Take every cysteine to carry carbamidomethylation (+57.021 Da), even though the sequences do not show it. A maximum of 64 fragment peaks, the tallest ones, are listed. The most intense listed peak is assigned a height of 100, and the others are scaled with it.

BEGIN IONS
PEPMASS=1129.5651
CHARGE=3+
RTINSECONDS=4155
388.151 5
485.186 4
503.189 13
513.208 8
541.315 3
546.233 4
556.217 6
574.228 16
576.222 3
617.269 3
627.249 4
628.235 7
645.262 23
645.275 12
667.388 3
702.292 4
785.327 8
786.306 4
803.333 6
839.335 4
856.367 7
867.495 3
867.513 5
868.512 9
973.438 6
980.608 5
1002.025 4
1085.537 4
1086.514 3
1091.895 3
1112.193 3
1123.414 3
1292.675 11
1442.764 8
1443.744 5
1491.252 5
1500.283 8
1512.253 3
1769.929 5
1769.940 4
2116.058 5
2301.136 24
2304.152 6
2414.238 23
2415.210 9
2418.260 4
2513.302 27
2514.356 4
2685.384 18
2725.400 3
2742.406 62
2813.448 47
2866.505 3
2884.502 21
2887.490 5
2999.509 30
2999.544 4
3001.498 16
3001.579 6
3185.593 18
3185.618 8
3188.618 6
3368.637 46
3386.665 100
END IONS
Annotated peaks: 485.186 b4-18 | 503.189 b4 | 541.315 y5 | 546.233 a5 | 556.217 b5-18 | 574.228 b5 | 617.269 a6 | 627.249 b6-18 | 628.235 b6-17 | 645.262 b6 | 702.292 b7 | 785.327 b8-18 | 786.306 b8-17 | 803.333 b8 | 856.367 b9-18 | 867.513 y9 | 973.438 b10 | 1086.514 b11 | 1292.675 y23^2 | 1442.764 y27^2 | 1491.252 y28-18^2 | 1769.929 y16 | 2301.136 y20 | 2414.238 y21 | 2513.302 y22 | 2685.384 y24 | 2725.400 y25-17 | 2742.406 y25 | 2813.448 y26 | 2866.505 y27-18 | 2884.502 y27 | 2999.509 y28 | 3185.593 y29 | 3386.665 parent
Best hit: NSWDAAGTAVIWDMVHYDVQFIGGVILHSGK
How sure: probable
Mods: none
Chemical formula: C155H228N40O44S
Theoretical neutral mass: 3385.6554 Da
Bond coverage: 13 of 30
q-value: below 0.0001
Species: Chryseobacterium nematophagum
Order not fixed by the main ion series: N1-S2, W12-V15, H16-I22, G23-I26, L27-K31

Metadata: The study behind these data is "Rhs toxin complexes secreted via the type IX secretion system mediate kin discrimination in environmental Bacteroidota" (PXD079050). Material from Chryseobacterium nematophagum was analysed. The sample: material: culture supernatant (secreted proteins); genotype: wild type; time: overnight culture; extract: TCA precipitation. Proteins were subjected to digestion with trypsin. The mass spectrometer used for acquisition was timsTOF HT.